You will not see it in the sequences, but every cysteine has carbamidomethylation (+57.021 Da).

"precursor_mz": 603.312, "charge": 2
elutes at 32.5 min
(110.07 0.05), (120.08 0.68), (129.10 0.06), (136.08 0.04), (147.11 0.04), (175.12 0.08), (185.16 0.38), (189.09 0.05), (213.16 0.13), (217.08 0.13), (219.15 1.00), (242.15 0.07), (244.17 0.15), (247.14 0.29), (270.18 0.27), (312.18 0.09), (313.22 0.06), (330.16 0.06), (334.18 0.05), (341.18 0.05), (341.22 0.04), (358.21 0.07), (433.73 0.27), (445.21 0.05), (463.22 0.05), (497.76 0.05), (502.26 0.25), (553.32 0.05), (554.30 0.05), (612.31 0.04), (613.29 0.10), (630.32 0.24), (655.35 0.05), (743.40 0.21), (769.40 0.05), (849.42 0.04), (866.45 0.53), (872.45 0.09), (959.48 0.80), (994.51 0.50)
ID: FVSEIQGSNPK - 99%
PTMs: none
Formula: C53H84N14O18
Calculated monoisotopic mass: 1204.6088 Da
Share of listed intensity explained: 62%
Cleavages seen: 8 of 10
From protein: Malate dehydrogenase (A0A0F7STL3)
Taxon: Phaffia rhodozyma
Measured neutral mass: 1204.609 Da
Order not fixed by the main ion series: F1-V2, G7-S8
Ion assignments:
120.08  immonium F
129.10  y1-H2O
147.11  y1
189.09  internal SE-CO
217.08  internal SE
219.15  a2
242.15  internal IQ
244.17  y2
247.14  b2
330.16  internal SEI
334.18  b3
341.18  y3-NH3
358.21  y3
445.21  b4-H2O
463.22  b4
502.26  y5
612.31  y6-H2O
613.29  y6-NH3
630.32  y6
743.40  y7
872.45  y8
959.48  y9

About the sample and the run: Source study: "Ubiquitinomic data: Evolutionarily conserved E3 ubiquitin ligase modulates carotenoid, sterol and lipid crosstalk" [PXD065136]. This sample is of Phaffia rhodozyma origin. Digestion of the proteins employed trypsin. Instrument: Q Exactive HF-X; fragmentation: HCD.